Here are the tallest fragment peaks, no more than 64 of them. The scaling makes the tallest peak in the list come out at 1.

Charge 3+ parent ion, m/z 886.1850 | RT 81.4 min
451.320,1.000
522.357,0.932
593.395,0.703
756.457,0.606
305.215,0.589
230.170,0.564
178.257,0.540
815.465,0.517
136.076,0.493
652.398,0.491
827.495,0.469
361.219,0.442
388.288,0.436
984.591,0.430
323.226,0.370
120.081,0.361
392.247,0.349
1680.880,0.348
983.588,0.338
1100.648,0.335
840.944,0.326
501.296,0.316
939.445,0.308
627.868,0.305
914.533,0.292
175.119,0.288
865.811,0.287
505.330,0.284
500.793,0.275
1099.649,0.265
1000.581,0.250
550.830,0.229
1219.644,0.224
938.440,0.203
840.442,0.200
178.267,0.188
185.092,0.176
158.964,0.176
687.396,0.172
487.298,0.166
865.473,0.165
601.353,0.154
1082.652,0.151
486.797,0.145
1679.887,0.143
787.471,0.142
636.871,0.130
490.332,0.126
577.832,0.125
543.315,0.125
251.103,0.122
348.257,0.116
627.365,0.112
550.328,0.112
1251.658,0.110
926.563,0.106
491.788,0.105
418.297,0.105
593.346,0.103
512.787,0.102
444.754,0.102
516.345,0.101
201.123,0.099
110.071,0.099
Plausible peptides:
* K(tmtpro)GFSYLVTATTTVGVAYAAK(tmtpro) (0.85)
* (tmtpro)-KGFSYLVTATTTVGVAYAAK(tmtpro) (0.10)
These differ only in where the modification sits.
Intensity explained: 44% | Cleavages seen: 11 of 19 | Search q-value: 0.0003 | Protein: Cytochrome b-c1 complex subunit Rieske, mitochondrial (Uqcrfs1, Q9CR68) | Taxon: Mus musculus | Precursor neutral mass: 2655.533 Da | Order taken from the database: K1-G2, F3-L6, T8-T12
Fragment assignments under the best match:
451.320,1.000 (y1)
522.357,0.932 (y2)
593.395,0.703 (y3)
756.457,0.606 (y4)
305.215,0.589 (whole tag)
230.170,0.564 (n/a)
178.257,0.540 (n/a)
815.465,0.517 (n/a)
136.076,0.493 (immonium Y)
652.398,0.491 (n/a)
827.495,0.469 (y5)
361.219,0.442 (n/a)
388.288,0.436 (n/a)
984.591,0.430 (n/a)
323.226,0.370 (n/a)
120.081,0.361 (immonium F)
392.247,0.349 (n/a)
1680.880,0.348 (n/a)
983.588,0.338 (y7)
1100.648,0.335 (b7 13C)
840.944,0.326 (n/a)
501.296,0.316 (b6²⁺ 13C)
939.445,0.308 (n/a)
627.868,0.305 (n/a)
914.533,0.292 (n/a)
175.119,0.288 (n/a)
865.811,0.287 (n/a)
505.330,0.284 (y2-NH3)
500.793,0.275 (b6²⁺)
1099.649,0.265 (b7)
1000.581,0.250 (b6)
550.830,0.229 (n/a)
1219.644,0.224 (n/a)
938.440,0.203 (n/a)
840.442,0.200 (n/a)
178.267,0.188 (n/a)
185.092,0.176 (n/a)
158.964,0.176 (n/a)
687.396,0.172 (n/a)
487.298,0.166 (n/a)
865.473,0.165 (n/a)
601.353,0.154 (n/a)
1082.652,0.151 (y8)
486.797,0.145 (n/a)
1679.887,0.143 (n/a)
787.471,0.142 (n/a)
636.871,0.130 (n/a)
490.332,0.126 (b2)
577.832,0.125 (n/a)
543.315,0.125 (n/a)
251.103,0.122 (n/a)
348.257,0.116 (n/a)
627.365,0.112 (b9-H2O²⁺)
550.328,0.112 (b7²⁺)
1251.658,0.110 (n/a)
926.563,0.106 (y6)
491.788,0.105 (b6-H2O²⁺)
418.297,0.105 (n/a)
593.346,0.103 (n/a)
512.787,0.102 (n/a)
444.754,0.102 (n/a)
516.345,0.101 (n/a)
201.123,0.099 (n/a)
110.071,0.099 (n/a)

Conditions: Sample organism: Mus musculus. Sample details: material: heart. Cleaved with trypsin. MS/MS on Orbitrap Fusion Lumos, fragmentation by HCD.